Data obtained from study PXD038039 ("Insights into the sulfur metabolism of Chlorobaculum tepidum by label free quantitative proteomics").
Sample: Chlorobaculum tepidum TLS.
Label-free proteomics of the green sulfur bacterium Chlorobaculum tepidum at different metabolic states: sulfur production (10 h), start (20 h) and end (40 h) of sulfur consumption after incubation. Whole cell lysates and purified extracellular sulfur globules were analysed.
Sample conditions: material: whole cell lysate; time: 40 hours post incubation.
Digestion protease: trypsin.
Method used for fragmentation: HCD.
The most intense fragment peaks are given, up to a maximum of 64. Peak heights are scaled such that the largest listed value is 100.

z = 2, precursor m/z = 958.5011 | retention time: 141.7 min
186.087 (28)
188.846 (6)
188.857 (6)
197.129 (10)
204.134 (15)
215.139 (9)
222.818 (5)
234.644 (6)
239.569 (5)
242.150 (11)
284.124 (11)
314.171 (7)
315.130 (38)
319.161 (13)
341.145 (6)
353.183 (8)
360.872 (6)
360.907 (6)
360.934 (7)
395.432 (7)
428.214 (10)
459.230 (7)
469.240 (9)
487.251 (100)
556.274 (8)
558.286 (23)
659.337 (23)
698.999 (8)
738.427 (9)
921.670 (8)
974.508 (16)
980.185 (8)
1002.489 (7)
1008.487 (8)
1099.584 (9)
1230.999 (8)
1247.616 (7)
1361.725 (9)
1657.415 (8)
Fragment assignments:
| m/z | ion |
|---|---|
| 186.087 | b2 |
| 197.129 | internal TI-H2O |
| 204.134 | y2 |
| 215.139 | internal TI |
| 242.150 | internal LQ |
| 284.124 | internal PAD |
| 314.171 | internal AEL |
| 315.130 | b3 |
| 319.161 | y3 |
| 341.145 | internal PADG |
| 428.214 | b4 |
| 469.240 | y5-H2O |
| 487.251 | y5 |
| 556.274 | b5 |
| 558.286 | y6 |
| 659.337 | y7 |
| 974.508 | y10 |
| 1247.616 | y12 |
Best match: NAELQLSWTTITAPADGK
Confidence: 90%
Modifications: none
Chemical formula: C84H134N22O29
Cleavages seen: 11 of 17
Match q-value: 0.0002
Taxon: Chlorobaculum tepidum
Precursor neutral mass: 1914.988 Da
Residues whose order the peaks leave open: N1-A2, S7-W8, T9-I11, P14-A15, G17-K18